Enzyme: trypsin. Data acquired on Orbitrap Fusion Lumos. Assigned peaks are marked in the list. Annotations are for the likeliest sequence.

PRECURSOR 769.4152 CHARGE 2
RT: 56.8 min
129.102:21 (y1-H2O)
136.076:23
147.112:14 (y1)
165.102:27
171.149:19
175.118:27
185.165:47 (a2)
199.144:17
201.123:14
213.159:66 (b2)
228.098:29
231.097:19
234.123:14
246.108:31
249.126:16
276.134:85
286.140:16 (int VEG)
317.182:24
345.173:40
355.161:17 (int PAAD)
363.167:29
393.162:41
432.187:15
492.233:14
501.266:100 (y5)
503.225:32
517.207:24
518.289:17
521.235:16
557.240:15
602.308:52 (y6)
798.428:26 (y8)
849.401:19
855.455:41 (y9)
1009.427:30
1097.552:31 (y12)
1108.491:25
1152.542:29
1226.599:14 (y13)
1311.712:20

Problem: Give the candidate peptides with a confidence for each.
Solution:
#1 IVVEGANGPVTPAADK [near certain, 99%]